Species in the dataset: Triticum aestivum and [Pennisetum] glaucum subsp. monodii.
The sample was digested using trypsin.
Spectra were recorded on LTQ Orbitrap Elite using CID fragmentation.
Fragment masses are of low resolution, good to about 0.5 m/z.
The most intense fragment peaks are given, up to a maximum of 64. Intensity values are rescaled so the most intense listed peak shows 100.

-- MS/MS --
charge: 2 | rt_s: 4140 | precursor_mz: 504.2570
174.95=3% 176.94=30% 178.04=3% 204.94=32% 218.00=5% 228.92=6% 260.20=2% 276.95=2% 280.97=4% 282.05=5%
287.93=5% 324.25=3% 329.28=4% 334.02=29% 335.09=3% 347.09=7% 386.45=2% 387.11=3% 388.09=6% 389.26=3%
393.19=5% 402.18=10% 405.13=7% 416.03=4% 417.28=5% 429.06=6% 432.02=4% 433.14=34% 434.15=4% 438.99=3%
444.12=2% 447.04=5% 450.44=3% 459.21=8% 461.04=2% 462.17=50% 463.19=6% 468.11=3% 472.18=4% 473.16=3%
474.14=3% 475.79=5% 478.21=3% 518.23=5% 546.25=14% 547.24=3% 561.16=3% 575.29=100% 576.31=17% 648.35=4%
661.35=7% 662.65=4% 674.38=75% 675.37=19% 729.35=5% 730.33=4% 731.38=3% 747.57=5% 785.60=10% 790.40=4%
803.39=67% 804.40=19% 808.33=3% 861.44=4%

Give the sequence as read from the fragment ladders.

The precursor is at m/z 504.2570, its charge is 2+, and its neutral mass is 1006.499 Da.

Stepping through the y ions from the C-terminus, beginning from water plus a proton (19.018):
y? 347.09: +328.07 = a stretch of undetermined residues
y? 462.17: +115.08 = D
y? 575.29: +113.12 = L/I
y? 674.38: +99.09 = V
y? 803.39: +129.01 = E
From: last y ion; to: whole peptide (MH+); difference: 204.12 = a gap that may be C + T, or F + G, or G + M(+15.99) (this step gives no order)

b ladder, starting at 1.007 for a proton, read from the N-terminus:
b2 204.94: +203.93 = a gap that may be C + T, or F + G, or G + M(+15.99) (this step gives no order)
b3 334.02: +129.08 = E
b4 433.14: +99.12 = V
b5 546.25: +113.11 = L/I
b6 661.35: +115.10 = D
b7 790.40: +129.05 = E
b8 861.44: +71.04 = A
The gap from the last b ion to the whole peptide (MH+, less water) is 128.06, which corresponds to K/Q

These singly charged ions give only part of the sequence: [203.93 Da]EVLDEA(K/Q). Any L could be I.

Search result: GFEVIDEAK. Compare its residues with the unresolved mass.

GF accounts for the 203.93 gap (calc. 204.090).
The peptide's calculated mass is 1006.497 Da.

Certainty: secure
Peaks accounted for: 176.94 a2 | 204.94 b2 | 334.02 b3 | 347.09 y3 | 402.18 y7^2 | 405.13 a4 | 433.14 b4 | 434.15 b4+i | 444.12 y4-H2O | 462.17 y4 | 463.19 y4+i | 518.23 a5 | 546.25 b5 | 547.24 b5+i | 575.29 y5 | 576.31 y5+i | 661.35 b6 | 674.38 y6 | 675.37 y6+i | 790.40 b7 | 803.39 y7 | 804.40 y7+i | 861.44 b8